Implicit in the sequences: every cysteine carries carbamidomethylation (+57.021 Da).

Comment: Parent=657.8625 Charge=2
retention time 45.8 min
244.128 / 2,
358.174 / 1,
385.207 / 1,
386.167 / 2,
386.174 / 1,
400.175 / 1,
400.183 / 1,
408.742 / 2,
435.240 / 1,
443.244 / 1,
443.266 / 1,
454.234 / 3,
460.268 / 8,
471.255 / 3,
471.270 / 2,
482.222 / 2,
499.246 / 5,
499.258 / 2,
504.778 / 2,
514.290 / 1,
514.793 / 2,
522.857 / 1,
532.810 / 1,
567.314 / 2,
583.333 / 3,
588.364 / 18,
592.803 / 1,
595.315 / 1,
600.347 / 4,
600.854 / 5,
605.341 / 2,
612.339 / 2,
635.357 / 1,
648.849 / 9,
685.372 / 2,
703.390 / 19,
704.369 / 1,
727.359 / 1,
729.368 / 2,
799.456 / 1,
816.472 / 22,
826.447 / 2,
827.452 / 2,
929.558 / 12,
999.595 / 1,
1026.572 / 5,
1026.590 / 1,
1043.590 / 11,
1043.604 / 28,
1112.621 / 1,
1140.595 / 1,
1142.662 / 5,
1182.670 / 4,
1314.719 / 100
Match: DGVNLLDKWVR (99%)
Modified residues: none
Formula: C59H95N17O17
Monoisotopic mass: 1313.7092 Da
Precursor error: +1.0 ppm
Explained intensity: 84%
Precursor neutral mass: 1313.710 Da
Marked peaks: 1314.719 is p, 1043.604 is y8, 816.472 is y6, 703.390 is y5, 588.364 is y4, 929.558 is y7, 648.849 is p-H2O++, 460.268 is y3, 1142.662 is y9, 600.854 is y10++ iso1, 499.246 is b5, 1026.572 is y8-NH3, 600.347 is y10++, 1182.670 is y10-NH3, 471.255 is a5, 685.372 is y5-H2O, 482.222 is b5-NH3, 612.339 is b6, 386.167 is b4, 244.128 is a3, 408.742 is y6++, 358.174 is a4, 727.359 is b7, 799.456 is y6-NH3, 443.244 is y3-NH3, 1140.595 is b10, 595.315 is b6-NH3

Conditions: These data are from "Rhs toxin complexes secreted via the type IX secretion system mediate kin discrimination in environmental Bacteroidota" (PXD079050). Sample source (organism): Chryseobacterium nematophagum. Conditions of this sample: material: culture supernatant (secreted proteins); genotype: wild type; time: overnight culture; extract: TCA precipitation. Digest: trypsin. Tandem mass spectra were obtained on timsTOF HT.